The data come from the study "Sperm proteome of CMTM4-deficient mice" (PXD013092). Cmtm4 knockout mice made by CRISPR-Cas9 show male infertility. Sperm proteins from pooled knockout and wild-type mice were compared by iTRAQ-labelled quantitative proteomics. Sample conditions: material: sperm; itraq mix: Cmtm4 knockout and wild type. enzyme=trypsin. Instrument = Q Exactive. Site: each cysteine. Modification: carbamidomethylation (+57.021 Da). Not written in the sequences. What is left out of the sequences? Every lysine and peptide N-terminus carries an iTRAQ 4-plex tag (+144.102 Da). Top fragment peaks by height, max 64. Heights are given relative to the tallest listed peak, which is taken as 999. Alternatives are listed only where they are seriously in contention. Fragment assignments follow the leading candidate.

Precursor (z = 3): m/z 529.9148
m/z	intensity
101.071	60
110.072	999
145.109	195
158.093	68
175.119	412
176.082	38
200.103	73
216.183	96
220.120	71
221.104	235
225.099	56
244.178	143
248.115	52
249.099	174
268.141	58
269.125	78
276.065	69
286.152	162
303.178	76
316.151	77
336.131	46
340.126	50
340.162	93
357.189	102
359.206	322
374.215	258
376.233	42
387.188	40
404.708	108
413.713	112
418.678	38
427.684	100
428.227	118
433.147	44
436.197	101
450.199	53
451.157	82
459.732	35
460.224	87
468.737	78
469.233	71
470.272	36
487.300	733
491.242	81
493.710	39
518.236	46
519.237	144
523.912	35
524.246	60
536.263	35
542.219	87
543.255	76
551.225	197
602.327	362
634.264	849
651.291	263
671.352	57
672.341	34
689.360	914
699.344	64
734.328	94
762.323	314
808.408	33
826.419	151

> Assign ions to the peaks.
175.119,y1 +R
303.178,y2 +Q
374.215,y3 +A
487.300,y4 +I
602.327,y5 +D
689.360,y6 +S
826.419,y7 +H
413.713,y7^2
244.178,b1 +V
359.206,b2 +D
519.237,b3 +C
634.264,b4 +D
762.323,b5 +Q
450.199,b6^2 +H
493.710,b7^2 +S
551.225,b8^2 +D
158.093,y1-NH3
286.152,y2-NH3
357.189,y3-NH3
470.272,y4-NH3
671.352,y6-H2O
808.408,y7-H2O
404.708,y7-H2O^2
468.737,y8-H2O^2
469.233,y8-NH3^2
542.219,b8-H2O^2
216.183,a1
491.242,a3
734.328,a5
523.912,precursor-H2O^3
524.246,precursor-NH3^3
200.103,AQ internal
225.099,HS internal
276.065,DC internal
316.151,SDI internal
340.126,HSD internal
387.188,SDIA internal
101.071,Imm-Q
110.072,Imm-H
145.109,cleaved tag

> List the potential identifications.
VDCDQHSDIAQR, very high, 99%

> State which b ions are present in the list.
b1, b2, b3, b4, b5, b6, b7 and b8.